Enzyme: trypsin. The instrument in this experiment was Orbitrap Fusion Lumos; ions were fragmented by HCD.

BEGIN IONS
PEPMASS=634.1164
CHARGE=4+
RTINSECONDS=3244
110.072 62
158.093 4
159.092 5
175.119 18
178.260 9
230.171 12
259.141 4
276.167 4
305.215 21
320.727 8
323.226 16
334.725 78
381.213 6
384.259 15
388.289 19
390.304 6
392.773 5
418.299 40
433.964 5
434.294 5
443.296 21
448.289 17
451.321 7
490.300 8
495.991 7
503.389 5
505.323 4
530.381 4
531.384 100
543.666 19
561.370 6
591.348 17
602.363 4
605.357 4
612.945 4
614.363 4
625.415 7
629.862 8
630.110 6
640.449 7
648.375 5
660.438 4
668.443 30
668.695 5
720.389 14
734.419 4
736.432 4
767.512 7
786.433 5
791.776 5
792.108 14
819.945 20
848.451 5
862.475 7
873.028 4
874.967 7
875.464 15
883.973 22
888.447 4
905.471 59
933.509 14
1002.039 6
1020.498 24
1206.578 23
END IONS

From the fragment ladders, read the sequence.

Precursor at m/z 634.1164 and 4+, hence neutral mass 2532.436 Da.

y series, C-terminal end first, starting from the mass of water plus a proton (19.018):
y1 175.119: +156.101 = R
y2 276.167: +101.048 = T
y4 490.300: +214.133 = a gap that could be L/I + T
y5 591.348: +101.048 = T
y6 720.389: +129.041 = E
y7 848.451: +128.062 = Q
y8 905.471: +57.020 = G
y9 1020.498: +115.027 = a gap consistent with D
y10 1206.578: +186.080 = W
Whole peptide (MH+) minus the last y ion: 1326.87 = a stretch that the mass alone does not identify

b ladder (N-terminus first), start = proton (1.007):
b1 418.299: +417.292 = L/I with the terminal +304.21
b2 531.384: +113.085 = L/I
b3 668.443: +137.059 = H
b4 767.512: +99.069 = V

From b 767.512, y 1206.578 and the neutral mass: 560.36 = a gap that could be K(+304.21) + Q

Together the steps give (+304.21)-LLHV[560.36]W[115.027]GQET[214.133]TR, with each open stretch written as its mass. I and L are not distinguished.

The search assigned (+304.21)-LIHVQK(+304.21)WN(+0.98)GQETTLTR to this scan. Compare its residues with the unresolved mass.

560.36: QK(+304.21), 560.361 by calculation
115.027: N(+0.98), 115.027 by calculation
214.133: TL, 214.132 by calculation
The peptide's calculated mass is 2532.431 Da.

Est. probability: 99%
Peak annotations: imm H (110.072), y(1)-NH3 (158.093), imm W (159.092), y(1) (175.119), y(2)-NH3 (259.141), y(2) (276.167), intact tag (305.215), b(3)++ (334.725), b(4)++ (384.259), a(1) (390.304), b(1) (418.299), b(6)+++ (443.296), b(5)++ (448.289), y(4) (490.300), a(2) (503.389), b(7)+++ (505.323), b(2) (531.384), b(8)+++ (543.666), internal QK(+304.21) (561.370), y(5) (591.348), b(10)+++ (605.357), parent-NH3++++ (629.862), parent-NH3++++ M+1 (630.110), a(3) (640.449), b(11)+++ (648.375), internal VQK(+304.21) (660.438), b(3) (668.443), y(6) (720.389), internal K(+304.21)WN(+0.98) (734.419), b(4) (767.512), y(11)++ (819.945), y(7) (848.451), internal QK(+304.21)WN(+0.98) (862.475), y(12)-H2O++ (874.967), y(12)-NH3++ (875.464), y(12)++ (883.973), y(8)-NH3 (888.447), y(8) (905.471), y(13)++ (933.509), y(14)++ (1002.039), y(9) (1020.498), y(10) (1206.578)